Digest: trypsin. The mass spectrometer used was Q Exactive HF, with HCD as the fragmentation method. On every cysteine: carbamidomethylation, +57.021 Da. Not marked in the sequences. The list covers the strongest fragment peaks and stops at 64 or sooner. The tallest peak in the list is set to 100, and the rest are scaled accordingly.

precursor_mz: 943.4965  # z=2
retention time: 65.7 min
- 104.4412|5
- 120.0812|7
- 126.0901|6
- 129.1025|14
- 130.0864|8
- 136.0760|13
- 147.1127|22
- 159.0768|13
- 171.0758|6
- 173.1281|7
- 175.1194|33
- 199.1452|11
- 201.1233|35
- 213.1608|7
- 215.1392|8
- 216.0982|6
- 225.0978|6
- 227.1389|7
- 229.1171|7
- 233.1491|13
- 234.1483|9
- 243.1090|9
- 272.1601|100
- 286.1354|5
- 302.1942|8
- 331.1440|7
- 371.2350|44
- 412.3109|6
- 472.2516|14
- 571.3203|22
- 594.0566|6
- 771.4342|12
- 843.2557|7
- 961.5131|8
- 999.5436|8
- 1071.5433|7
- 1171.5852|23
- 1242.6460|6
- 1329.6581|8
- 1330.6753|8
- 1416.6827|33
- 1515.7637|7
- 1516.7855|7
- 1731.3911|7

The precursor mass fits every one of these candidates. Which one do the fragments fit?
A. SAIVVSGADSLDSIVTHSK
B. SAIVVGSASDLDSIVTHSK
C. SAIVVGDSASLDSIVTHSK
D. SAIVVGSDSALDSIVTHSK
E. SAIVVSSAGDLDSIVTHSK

Answer E: SAIVVSSAGDLDSIVTHSK. The b and y ions that match come to 12 for A, 11 for B, 11 for C, 11 for D and 14 for E.

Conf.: 99%
Peak labels:
* 129.1025 = y1-H2O
* 130.0864 = y1-NH3
* 147.1127 = y1
* 159.0768 = b2
* 173.1281 = int. SI-CO
* 199.1452 = int. VV
* 201.1233 = int. SI
* 213.1608 = int. IV
* 216.0982 = int. SAG
* 225.0978 = int. HS
* 229.1171 = int. DL
* 234.1483 = y2
* 272.1601 = b3
* 371.2350 = b4
* 472.2516 = y4
* 571.3203 = y5
* 771.4342 = y7
* 999.5436 = y9
* 1171.5852 = y11
* 1242.6460 = y12
* 1329.6581 = y13
* 1416.6827 = y14
* 1515.7637 = b16